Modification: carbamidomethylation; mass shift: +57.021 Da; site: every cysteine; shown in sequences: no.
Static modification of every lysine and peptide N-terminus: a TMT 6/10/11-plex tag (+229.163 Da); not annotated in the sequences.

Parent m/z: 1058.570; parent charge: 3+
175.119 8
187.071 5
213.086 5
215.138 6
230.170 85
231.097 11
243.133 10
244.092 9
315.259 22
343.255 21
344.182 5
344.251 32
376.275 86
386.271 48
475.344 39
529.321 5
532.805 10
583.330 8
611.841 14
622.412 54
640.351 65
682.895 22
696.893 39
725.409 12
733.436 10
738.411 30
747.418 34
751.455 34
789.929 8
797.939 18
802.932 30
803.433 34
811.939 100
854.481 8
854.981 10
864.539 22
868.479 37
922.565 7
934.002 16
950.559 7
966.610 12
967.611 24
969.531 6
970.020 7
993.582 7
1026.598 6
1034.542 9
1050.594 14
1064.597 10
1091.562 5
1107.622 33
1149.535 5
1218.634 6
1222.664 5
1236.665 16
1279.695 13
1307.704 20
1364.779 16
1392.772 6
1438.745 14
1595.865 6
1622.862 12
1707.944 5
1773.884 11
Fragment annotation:
mz,ion
187.071,int EG
213.086,int TE-18
215.138,int IT
230.170,cleaved tag
231.097,int TE
243.133,int EI
244.092,int EGG
344.182,int ITE
376.275,y1
386.271,b1
475.344,y2
532.805,b8^2+
583.330,b9^2+
611.841,b10^2+
622.412,y3
640.351,b11^2+
696.893,b12^2+
738.411,b13-18^2+
747.418,b13^2+
751.455,y4
802.932,b14-18^2+
803.433,b14-17^2+
811.939,b14^2+
864.539,y5
868.479,b15^2+
922.565,a7
934.002,b16^2+
950.559,b7
993.582,y6
1050.594,y7
1064.597,b8
1107.622,y8
1222.664,b10
1236.665,y9
1279.695,b11
1307.704,y10
1364.779,a12
1392.772,b12
1438.745,y11
1622.862,b14
Ranking:
1. RPPPSSVNTGGITEIMAEGGELEFVK, near certain
Modifications: only the fixed ones | Chemical formula: C134[13C]8H231N33[15N]2O44S | Calculated monoisotopic mass: 3172.6844 Da | Measured neutral mass: 3172.688 Da | Order not shown by the fragments: P2-V7

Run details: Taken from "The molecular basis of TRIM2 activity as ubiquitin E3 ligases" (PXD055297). Species listed for the study: Homo sapiens and Mus musculus. Sample conditions: method: TMT isobaric labelling, high pH reversed-phase fractionation, nanoLC-MS/MS DDA; fraction: fraction 11. Digestion of the proteins employed trypsin. How were the ions fragmented? By HCD.